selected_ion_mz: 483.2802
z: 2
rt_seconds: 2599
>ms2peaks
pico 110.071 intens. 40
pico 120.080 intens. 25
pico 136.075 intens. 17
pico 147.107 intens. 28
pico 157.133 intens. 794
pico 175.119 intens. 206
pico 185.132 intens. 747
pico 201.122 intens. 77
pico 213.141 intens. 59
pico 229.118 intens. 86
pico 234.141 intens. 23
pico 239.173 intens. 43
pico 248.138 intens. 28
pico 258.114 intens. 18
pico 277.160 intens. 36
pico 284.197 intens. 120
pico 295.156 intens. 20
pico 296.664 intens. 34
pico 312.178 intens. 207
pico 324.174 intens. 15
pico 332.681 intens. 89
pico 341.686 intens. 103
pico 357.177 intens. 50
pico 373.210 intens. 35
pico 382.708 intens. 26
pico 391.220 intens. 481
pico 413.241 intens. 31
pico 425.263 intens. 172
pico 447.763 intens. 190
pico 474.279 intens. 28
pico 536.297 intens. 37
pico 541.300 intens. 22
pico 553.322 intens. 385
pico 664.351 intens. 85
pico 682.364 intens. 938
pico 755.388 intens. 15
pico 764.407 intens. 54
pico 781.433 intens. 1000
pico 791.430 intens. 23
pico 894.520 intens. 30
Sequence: ALVEQLHR, 99%
Theoretical neutral mass: 964.5454 Da; Matched intensity: 93%; Backbone bonds with an ion: 7 of 7; Taxon: Heligmosomoides polygyrus; Neutral mass: 964.546 Da
Assigned peaks: 175.119 is y1; 312.178 is y2; 425.263 is y3; 553.322 is y4; 682.364 is y5; 341.686 is y5++; 781.433 is y6; 391.220 is y6++; 894.520 is y7; 447.763 is y7++; 185.132 is b2; 284.197 is b3; 413.241 is b4; 541.300 is b5; 536.297 is y4-NH3; 664.351 is y5-H2O; 332.681 is y5-H2O++; 764.407 is y6-NH3; 382.708 is y6-NH3++; 157.133 is a2; 474.279 is precursor-H2O++; 201.122 is int(VE-CO); 229.118 is int(VE); 357.177 is int(VEQ); 110.071 is immonium H

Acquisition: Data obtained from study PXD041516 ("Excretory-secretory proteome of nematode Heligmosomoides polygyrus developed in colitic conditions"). Material from Heligmosomoides polygyrus bakeri was analysed. L4 larvae collected 6 days post infection, cultured in vitro by sex; excretory-secretory proteins trypsin digested; LC-MS/MS on LTQ Orbitrap Elite (HCD); Mascot search against NCBInr Nematoda. Experimental condition: material: excretory-secretory products; time: L4 stage (6 days post infection). Digestion enzyme: trypsin. The instrument used was LTQ Orbitrap Elite.